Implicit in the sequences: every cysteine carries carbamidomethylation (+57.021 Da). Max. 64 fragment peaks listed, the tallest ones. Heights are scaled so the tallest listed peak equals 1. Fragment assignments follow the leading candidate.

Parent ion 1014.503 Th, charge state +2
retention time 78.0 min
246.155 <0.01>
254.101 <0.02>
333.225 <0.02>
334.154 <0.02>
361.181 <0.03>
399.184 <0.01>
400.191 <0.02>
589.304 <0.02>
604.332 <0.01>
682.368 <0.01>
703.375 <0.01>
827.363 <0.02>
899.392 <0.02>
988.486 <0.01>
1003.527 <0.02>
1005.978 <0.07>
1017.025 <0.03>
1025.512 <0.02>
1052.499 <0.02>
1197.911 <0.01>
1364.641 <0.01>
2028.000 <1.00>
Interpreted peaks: {"y2 +AR": 246.155, "y3 +D": 361.181, "y5 +ID": 589.304, "b3 +HNF": 399.184, "b6 +AIV": 682.368, "b9 +DEV": 1025.512, "precursor-NH3 2+": 1005.978, "precursor": 2028.000}
Call: HNFAIVDEVDSVLIDDAR - 90%
Elemental formula: C88H138N24O31
Theoretical neutral mass: 2026.9960 Da
Backbone bonds with an ion: 6 of 17
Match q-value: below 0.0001
Protein match: Protein translocase subunit SecA (secA, A0A1M5JL05)
Position in protein: 294-311
Species: Flavobacterium johnsoniae
Precursor neutral mass: 2026.991 Da
Order not shown by the fragments: H1-F3, A4-V6, D7-V9, D10-L13, I14-D15, A17-R18

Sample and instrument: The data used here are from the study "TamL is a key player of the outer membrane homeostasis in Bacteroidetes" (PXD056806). Taxon: Flavobacterium johnsoniae. Sample conditions: medium: CYE medium. Protease for the digest: trypsin. MS used: timsTOF Pro.